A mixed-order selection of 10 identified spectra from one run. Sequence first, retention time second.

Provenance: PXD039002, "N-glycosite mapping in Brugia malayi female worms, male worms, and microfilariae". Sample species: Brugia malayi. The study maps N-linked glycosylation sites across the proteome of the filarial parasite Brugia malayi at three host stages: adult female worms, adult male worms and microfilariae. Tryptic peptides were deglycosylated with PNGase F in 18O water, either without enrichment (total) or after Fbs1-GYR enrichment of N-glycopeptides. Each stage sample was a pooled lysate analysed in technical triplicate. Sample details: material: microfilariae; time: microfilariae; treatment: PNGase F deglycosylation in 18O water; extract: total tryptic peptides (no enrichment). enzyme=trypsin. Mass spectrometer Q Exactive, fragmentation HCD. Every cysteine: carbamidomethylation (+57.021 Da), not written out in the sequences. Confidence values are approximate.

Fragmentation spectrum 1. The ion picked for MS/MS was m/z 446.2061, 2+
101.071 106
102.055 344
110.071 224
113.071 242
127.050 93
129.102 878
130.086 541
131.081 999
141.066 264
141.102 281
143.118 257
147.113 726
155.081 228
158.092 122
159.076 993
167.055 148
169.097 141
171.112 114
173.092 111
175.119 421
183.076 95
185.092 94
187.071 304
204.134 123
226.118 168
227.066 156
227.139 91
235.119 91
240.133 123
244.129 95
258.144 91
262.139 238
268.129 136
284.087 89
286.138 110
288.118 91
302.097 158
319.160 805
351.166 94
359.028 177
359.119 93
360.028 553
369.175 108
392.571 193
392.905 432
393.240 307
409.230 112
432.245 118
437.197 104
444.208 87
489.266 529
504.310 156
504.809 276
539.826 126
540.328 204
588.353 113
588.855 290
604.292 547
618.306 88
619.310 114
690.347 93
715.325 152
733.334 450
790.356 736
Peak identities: 147.113 [y1] | 262.139 [y2] | 319.160 [y3] | 432.245 [y4] | 489.266 [y5] | 604.292 [y6] | 733.334 [y7] | 790.356 [y8] | 159.076 [b2] | 288.118 [b3] | 129.102 [y1-H2O] | 130.086 [y1-NH3] | 244.129 [y2-H2O] | 715.325 [y7-H2O] | 141.066 [b2-H2O] | 131.081 [a2] | 437.197 [prec-H2O²⁺] | 143.118 [GI-CO internal] | 171.112 [GI internal] | 187.071 [GE internal] | 284.087 [GED-H2O internal] | 286.138 [DGI internal] | 302.097 [GED internal] | 359.119 [GEDG internal] | 102.055 [imm(E)]
Possible identities:
1. TGEDGIGDK | 99%
Recorded at 21.4 min

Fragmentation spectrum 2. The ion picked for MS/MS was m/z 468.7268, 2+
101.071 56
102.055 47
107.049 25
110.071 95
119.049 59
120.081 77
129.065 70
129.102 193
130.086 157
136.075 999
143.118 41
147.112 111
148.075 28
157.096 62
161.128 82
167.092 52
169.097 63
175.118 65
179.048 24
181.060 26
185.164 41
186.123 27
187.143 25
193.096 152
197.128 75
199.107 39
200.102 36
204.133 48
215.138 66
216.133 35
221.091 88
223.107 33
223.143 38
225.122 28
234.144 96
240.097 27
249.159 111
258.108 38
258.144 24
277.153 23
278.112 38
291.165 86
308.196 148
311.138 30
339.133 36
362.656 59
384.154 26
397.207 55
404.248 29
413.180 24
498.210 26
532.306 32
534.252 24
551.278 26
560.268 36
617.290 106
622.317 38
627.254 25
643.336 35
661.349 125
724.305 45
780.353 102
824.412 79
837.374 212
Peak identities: 147.112 [y1] | 234.144 [y2] | 397.207 [y3] | 560.268 [y4] | 617.290 [y5] | 780.353 [y6] | 837.374 [y7] | 157.096 [b2] | 130.086 [y1-NH3] | 216.133 [y2-H2O] | 129.102 [a2] | 193.096 [GY-CO internal] | 221.091 [GY internal] | 278.112 [GYG internal] | 384.154 [YGY internal] | 136.075 [imm(Y)]
Possible identities:
1. VGYGYYSK | 99%
Recorded at 37.4 min

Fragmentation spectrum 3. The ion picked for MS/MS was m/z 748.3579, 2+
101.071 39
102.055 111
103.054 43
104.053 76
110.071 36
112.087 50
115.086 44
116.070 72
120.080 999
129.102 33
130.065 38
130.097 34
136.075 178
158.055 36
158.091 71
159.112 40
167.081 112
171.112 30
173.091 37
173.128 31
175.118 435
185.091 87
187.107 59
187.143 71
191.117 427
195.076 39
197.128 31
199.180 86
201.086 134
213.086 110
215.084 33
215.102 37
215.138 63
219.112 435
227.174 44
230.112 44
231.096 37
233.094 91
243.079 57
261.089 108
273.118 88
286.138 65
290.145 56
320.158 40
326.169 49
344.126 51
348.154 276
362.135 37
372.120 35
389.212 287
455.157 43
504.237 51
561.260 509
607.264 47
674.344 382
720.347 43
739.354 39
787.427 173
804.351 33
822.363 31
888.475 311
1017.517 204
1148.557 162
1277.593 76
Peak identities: 175.118 [y1] | 290.145 [y2] | 389.212 [y3] | 504.237 [y4] | 561.260 [y5] | 674.344 [y6] | 787.427 [y7] | 888.475 [y8] | 1017.517 [y9] | 1148.557 [y10] | 1277.593 [y11] | 219.112 [b2] | 348.154 [b3] | 822.363 [b7] | 158.091 [y1-NH3] | 273.118 [y2-NH3] | 804.351 [b7-H2O] | 191.117 [a2] | 320.158 [a3] | 739.354 [prec-H2O²⁺] | 171.112 [LG internal] | 173.091 [AE-CO internal] | 187.107 [DV-CO internal] | 187.143 [TL-CO internal] | 197.128 [TL-H2O internal] | 199.180 [LL-CO internal] | 201.086 [AE internal] | 213.086 [ET-H2O internal] | 215.102 [DV internal] | 215.138 [TL internal] | 227.174 [LL internal] | 231.096 [ET internal] | 233.094 [EM-CO internal] | 243.079 [EM-H2O internal] | 261.089 [EM internal] | 286.138 [LGD internal] | 344.126 [MET-H2O internal] | 362.135 [MET internal] | 102.055 [imm(E)] | 104.053 [imm(M)] | 112.087 [imm(R-NH3)] | 120.080 [imm(F)]
Possible identities:
1. FAEMETLLGDVDR | 99%
Recorded at 93.9 min

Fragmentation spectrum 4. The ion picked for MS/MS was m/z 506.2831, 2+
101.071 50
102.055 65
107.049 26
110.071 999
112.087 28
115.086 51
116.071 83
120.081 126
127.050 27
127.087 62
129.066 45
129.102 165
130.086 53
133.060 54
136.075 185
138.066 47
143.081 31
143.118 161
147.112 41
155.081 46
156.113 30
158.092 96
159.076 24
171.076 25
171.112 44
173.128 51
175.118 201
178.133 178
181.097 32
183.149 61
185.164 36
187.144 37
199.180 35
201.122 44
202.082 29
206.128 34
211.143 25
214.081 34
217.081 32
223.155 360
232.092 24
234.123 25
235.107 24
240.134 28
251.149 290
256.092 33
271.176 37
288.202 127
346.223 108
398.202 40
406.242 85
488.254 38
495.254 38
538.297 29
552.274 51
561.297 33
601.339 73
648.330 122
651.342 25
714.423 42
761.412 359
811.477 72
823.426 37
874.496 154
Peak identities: 175.118 [y1] | 288.202 [y2] | 561.297 [y5] | 648.330 [y6] | 761.412 [y7] | 874.496 [y8] | 251.149 [b2] | 158.092 [y1-NH3] | 271.176 [y2-NH3] | 346.223 [b3-H2O] | 223.155 [a2] | 173.128 [LS-CO internal] | 201.122 [LS internal] | 214.081 [SGS-H2O internal] | 217.081 [SE internal] | 232.092 [SGS internal] | 102.055 [imm(E)] | 110.071 [imm(H)] | 112.087 [imm(R-NH3)]
Possible identities:
1. HLLSGSELR | 99%
Recorded at 39.3 min

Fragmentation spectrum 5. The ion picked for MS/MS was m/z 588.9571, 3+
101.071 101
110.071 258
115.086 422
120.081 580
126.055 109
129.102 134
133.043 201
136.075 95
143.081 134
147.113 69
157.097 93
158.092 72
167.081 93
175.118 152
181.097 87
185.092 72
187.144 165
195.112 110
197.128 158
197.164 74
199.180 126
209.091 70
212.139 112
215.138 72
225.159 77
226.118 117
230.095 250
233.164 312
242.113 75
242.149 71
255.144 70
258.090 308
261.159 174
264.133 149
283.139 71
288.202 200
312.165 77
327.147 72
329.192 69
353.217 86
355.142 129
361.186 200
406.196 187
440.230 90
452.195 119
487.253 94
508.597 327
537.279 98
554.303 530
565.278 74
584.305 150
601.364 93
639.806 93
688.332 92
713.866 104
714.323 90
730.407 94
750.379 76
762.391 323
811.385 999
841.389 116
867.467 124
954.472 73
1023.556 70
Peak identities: 175.118 [y1] | 329.192 [y3] | 554.303 [y5] | 811.385 [y7] | 406.196 [y7²⁺] | 639.806 [y11²⁺] | 688.332 [y12²⁺] | 261.159 [b2] | 487.253 [b4] | 584.305 [b5] | 841.389 [b7] | 954.472 [b8] | 158.092 [y1-NH3] | 255.144 [y2-NH3] | 312.165 [y3-NH3] | 537.279 [y5-NH3] | 233.164 [a2] | 195.112 [PP internal] | 226.118 [PQ internal] | 230.095 [PC-CO internal] | 258.090 [PC internal] | 283.139 [PQG internal] | 355.142 [PPC internal] | 452.195 [PPPC internal] | 565.278 [PPPCL internal] | 101.071 [imm(Q)] | 120.081 [imm(F)] | 133.043 [imm(C(cam))]
Possible identities:
1. IFEPPPCLPCPQGPR | 99%
Likely also present: AAVPSGASTGVHEALELR/3 at m/z 588.98, with 143.081 [b2] | 242.149 [b3] | 288.202 [y2] | 601.364 [y5] | 730.407 [y6] | 867.467 [y7] | 1023.556 [y9]
Recorded at 73.7 min

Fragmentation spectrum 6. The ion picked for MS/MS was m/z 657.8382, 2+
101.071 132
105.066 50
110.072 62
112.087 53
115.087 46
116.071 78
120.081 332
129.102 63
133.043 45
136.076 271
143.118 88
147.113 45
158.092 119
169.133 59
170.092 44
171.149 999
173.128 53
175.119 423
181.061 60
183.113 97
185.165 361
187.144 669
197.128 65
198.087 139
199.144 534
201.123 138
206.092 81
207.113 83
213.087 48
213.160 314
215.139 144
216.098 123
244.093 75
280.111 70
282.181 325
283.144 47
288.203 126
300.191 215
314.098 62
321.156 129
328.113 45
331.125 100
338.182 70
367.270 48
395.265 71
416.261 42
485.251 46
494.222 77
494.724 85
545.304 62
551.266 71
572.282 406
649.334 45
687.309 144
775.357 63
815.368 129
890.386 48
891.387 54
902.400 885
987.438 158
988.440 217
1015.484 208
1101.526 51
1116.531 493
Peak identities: 175.119 [y1] | 338.182 [y2] | 485.251 [y3] | 572.282 [y4] | 687.309 [y5] | 815.368 [y6] | 902.400 [y7] | 1015.484 [y8] | 1116.531 [y9] | 199.144 [b2] | 300.191 [b3] | 158.092 [y1-NH3] | 321.156 [y2-NH3] | 282.181 [b3-H2O] | 395.265 [b4-H2O] | 171.149 [a2] | 173.128 [VT-CO internal] | 183.113 [VT-H2O internal] | 187.144 [TI-CO internal] | 197.128 [TI-H2O internal] | 198.087 [SQ-H2O internal] | 201.123 [VT internal] | 215.139 [TI internal] | 216.098 [SQ internal] | 244.093 [QD internal] | 331.125 [SQD internal] | 101.071 [imm(Q)] | 112.087 [imm(R-NH3)] | 120.081 [imm(F)] | 136.076 [imm(Y)]
Possible identities:
1. VVTISQDSFYR | 99%
Recorded at 61.5 min

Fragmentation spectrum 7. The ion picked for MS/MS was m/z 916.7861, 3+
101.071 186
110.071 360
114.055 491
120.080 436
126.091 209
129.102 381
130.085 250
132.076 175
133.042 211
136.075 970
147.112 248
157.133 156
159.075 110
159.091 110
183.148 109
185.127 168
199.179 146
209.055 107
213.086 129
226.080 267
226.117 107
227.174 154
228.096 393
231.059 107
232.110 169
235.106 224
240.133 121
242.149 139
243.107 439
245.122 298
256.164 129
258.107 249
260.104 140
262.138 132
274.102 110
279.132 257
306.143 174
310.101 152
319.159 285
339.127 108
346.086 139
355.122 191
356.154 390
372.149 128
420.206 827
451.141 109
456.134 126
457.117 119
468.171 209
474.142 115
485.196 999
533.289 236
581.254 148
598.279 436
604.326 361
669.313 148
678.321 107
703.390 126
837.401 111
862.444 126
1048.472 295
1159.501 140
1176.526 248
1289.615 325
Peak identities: 147.112 [y1] | 262.138 [y2] | 319.159 [y3] | 420.206 [y4] | 533.289 [y5] | 604.326 [y6] | 703.390 [y7] | 1048.472 [y10] | 1176.526 [y11] | 1289.615 [y12] | 114.055 [b1] | 228.096 [b2] | 356.154 [b3] | 485.196 [b4] | 598.279 [b5] | 669.313 [b6] | 129.102 [y1-H2O] | 130.085 [y1-NH3] | 1159.501 [y11-NH3] | 339.127 [b3-NH3] | 468.171 [b4-NH3] | 581.254 [b5-NH3] | 157.133 [LA-CO internal] | 159.075 [TG internal] | 185.127 [LA internal] | 199.179 [LI-CO internal] | 227.174 [LI internal] | 231.059 [DD internal] | 232.110 [CV-CO internal] | 235.106 [YA internal] | 242.149 [LQ internal] | 243.107 [NQ internal] | 256.164 [AAL internal] | 258.107 [QE internal] | 260.104 [CV internal] | 274.102 [TGD internal] | 306.143 [YAA internal] | 346.086 [DDD internal] | 372.149 [NQE internal] | 474.142 [QDDD internal] | 101.071 [imm(Q)] | 133.042 [imm(C(cam))] | 136.075 [imm(Y)]
Possible identities:
1. (+42.01)-ANQELACVYAALILQDDDVAITGDK | 99%
Recorded at 151.1 min

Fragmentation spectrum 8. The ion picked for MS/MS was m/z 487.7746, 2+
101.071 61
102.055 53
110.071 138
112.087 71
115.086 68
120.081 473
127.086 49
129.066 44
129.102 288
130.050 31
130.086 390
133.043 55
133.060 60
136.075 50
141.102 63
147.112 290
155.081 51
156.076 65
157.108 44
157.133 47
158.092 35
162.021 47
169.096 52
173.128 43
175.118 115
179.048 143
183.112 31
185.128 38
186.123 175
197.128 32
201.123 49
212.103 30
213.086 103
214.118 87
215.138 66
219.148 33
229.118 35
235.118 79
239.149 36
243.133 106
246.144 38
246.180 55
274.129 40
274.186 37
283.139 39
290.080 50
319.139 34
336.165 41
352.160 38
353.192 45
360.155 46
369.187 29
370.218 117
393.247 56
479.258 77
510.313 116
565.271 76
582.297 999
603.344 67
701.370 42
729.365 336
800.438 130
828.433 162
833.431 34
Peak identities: 147.112 [y1] | 246.180 [y2] | 393.247 [y3] | 214.118 [b2] | 370.218 [b3] | 582.297 [b5] | 729.365 [b6] | 828.433 [b7] | 129.102 [y1-H2O] | 130.086 [y1-NH3] | 353.192 [b3-NH3] | 565.271 [b5-NH3] | 283.139 [b5-NH3²⁺] | 186.123 [a2] | 701.370 [a6] | 800.438 [a7] | 479.258 [prec-NH3²⁺] | 213.086 [PD internal] | 360.155 [PDF internal] | 369.187 [RPD internal] | 112.087 [imm(R-NH3)] | 120.081 [imm(F)]
Possible identities:
1. NVRPDFVK | 99%
Recorded at 35.5 min

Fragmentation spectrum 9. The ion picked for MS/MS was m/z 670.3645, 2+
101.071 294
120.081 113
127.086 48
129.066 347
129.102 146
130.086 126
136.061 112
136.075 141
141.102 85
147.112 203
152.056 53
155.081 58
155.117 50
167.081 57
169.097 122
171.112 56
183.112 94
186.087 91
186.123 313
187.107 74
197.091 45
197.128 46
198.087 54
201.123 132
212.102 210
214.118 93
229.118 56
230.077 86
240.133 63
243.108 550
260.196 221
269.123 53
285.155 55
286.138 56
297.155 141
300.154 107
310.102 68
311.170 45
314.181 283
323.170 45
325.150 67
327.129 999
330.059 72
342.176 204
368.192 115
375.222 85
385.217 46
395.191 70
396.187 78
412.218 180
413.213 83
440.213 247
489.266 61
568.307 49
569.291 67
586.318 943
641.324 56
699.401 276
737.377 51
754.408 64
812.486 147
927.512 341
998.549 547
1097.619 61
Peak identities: 147.112 [y1] | 260.196 [y2] | 375.222 [y3] | 489.266 [y4] | 586.318 [y5] | 699.401 [y6] | 812.486 [y7] | 927.512 [y8] | 998.549 [y9] | 1097.619 [y10] | 129.066 [b2] | 243.108 [b3] | 342.176 [b4] | 413.213 [b5] | 641.324 [b7] | 754.408 [b8] | 129.102 [y1-H2O] | 130.086 [y1-NH3] | 568.307 [y5-H2O] | 569.291 [y5-NH3] | 325.150 [b4-NH3] | 396.187 [b5-NH3] | 737.377 [b8-NH3] | 101.071 [a2] | 314.181 [a4] | 385.217 [a5] | 171.112 [VA internal] | 186.087 [AN internal] | 186.123 [NV-CO internal] | 201.123 [DL-CO internal] | 212.102 [PN internal] | 214.118 [NV internal] | 229.118 [DL internal] | 230.077 [ND internal] | 285.155 [ANV internal] | 286.138 [VAD internal] | 300.154 [ADL internal] | 327.129 [PND internal] | 440.213 [LPND internal]
Possible identities:
1. GANVADLLPNDIK | 99%
Recorded at 78.0 min

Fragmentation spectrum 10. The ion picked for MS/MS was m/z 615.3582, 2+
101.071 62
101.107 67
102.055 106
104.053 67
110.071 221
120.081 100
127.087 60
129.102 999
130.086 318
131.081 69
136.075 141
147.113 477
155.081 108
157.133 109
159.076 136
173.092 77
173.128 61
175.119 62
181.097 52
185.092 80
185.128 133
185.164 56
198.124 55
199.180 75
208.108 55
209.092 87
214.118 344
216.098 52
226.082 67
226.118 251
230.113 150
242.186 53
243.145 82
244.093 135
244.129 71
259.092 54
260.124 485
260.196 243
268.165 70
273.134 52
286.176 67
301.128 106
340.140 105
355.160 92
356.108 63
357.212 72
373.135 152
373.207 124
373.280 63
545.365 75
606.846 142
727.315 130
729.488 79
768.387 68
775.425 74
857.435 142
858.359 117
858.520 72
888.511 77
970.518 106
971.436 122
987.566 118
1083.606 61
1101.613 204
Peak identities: 147.113 [y1] | 260.196 [y2] | 373.280 [y3] | 545.365 [y5] | 729.488 [y7] | 858.520 [y8] | 987.566 [y9] | 1101.613 [y10] | 243.145 [b2] | 857.435 [b8] | 970.518 [b9] | 1083.606 [b10] | 129.102 [y1-H2O] | 130.086 [y1-NH3] | 242.186 [y2-H2O] | 226.118 [b2-NH3] | 355.160 [b3-NH3] | 768.387 [b7-H2O] | 101.107 [a1] | 606.846 [prec-NH3²⁺] | 244.129 [ATA internal] | 268.165 [LAT-H2O internal] | 286.176 [LAT internal] | 357.212 [LATA internal] | 373.135 [NEE internal] | 102.055 [imm(E)]
Possible identities:
1. KNEELATAILK | 99%
Recorded at 49.1 min